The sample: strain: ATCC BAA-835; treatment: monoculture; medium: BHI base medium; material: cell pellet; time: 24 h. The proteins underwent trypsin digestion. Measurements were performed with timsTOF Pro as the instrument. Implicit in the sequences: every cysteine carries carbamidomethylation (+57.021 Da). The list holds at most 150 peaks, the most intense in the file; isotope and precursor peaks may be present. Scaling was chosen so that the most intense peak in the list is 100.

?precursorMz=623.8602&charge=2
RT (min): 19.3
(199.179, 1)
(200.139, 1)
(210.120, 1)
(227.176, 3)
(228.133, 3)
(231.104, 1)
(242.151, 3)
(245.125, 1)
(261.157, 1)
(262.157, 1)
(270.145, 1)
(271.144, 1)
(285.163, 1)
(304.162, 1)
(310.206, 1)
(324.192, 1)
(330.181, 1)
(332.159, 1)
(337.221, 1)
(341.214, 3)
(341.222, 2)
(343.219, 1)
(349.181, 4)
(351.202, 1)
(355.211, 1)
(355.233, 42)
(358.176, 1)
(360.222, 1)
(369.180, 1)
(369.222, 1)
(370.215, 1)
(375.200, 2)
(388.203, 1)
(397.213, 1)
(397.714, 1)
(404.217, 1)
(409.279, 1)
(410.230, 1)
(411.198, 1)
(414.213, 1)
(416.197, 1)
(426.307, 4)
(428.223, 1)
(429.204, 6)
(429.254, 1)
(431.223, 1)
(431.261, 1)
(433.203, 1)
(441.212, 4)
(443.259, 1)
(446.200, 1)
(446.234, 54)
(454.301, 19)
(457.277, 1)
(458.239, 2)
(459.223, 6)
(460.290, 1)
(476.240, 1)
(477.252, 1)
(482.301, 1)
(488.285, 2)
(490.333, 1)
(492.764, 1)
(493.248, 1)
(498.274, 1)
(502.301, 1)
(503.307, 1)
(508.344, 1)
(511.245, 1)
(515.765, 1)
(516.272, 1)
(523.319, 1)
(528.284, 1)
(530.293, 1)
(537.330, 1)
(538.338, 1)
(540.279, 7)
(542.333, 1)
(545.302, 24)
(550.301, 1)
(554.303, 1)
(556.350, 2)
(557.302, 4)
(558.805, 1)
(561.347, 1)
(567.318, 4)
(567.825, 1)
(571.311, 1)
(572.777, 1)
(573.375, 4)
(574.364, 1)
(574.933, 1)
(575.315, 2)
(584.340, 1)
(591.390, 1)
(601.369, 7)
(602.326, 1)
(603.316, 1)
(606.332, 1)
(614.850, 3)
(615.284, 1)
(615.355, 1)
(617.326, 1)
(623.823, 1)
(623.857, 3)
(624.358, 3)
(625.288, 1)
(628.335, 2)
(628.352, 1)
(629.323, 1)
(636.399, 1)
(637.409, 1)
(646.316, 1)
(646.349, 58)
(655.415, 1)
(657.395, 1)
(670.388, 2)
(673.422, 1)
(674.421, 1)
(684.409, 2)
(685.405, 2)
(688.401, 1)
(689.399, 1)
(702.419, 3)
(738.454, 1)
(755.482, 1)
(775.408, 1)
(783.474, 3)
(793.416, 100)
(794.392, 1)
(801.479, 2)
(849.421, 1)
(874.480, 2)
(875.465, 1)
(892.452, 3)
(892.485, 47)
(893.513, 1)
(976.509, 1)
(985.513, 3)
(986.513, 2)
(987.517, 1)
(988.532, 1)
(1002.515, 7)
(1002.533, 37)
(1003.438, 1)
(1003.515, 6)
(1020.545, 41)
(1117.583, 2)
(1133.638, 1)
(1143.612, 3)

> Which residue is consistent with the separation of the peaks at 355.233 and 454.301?
The gap equals 99.068 and corresponds to valine (V), which has a residue mass of 99.068.

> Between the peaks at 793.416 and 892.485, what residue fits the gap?
Delta = 99.069; match: valine (V) (residue mass 99.068).

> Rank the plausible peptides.
LIQVFTVPSSR
P(correct): 99%

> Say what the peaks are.
349.181 [y3], 446.234 [y4], 545.302 [y5], 646.349 [y6], 793.416 [y7], 397.213 [y7++], 892.485 [y8], 1020.545 [y9], 567.318 [y10++], 227.176 [b2], 355.233 [b3], 454.301 [b4], 601.369 [b5], 702.419 [b6], 801.479 [b7], 245.125 [y2-NH3], 332.159 [y3-NH3], 428.223 [y4-H2O], 429.204 [y4-NH3], 628.335 [y6-H2O], 629.323 [y6-NH3], 775.408 [y7-H2O], 388.203 [y7-H2O++], 874.480 [y8-H2O], 875.465 [y8-NH3], 1002.533 [y9-H2O], 558.805 [y10-NH3++], 337.221 [b3-H2O], 584.340 [b5-NH3], 684.409 [b6-H2O], 783.474 [b7-H2O], 199.179 [a2], 426.307 [a4], 573.375 [a5], 674.421 [a6], 614.850 [p-H2O++], 623.857 [p++], 200.139 [QV-CO internal], 228.133 [QV internal], 242.151 [IQ internal], 375.200 [QVF internal], 488.285 [IQVF internal], 567.825 [y10++ 13C], 615.355 [p-H2O++ 13C], 624.358 [p++ 13C]

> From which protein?
HdeD family acid-resistance protein (Amuc_0521, B2UNY9), residues 60 to 70.

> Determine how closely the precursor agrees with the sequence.
Theoretical m/z = 623.8613, thus error = -1.8 ppm.

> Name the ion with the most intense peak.
Peak at m/z 793.416, assigned y7: the last 7 residues (FTVPSSR), charge 1+.

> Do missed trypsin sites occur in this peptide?
No missed cleavages.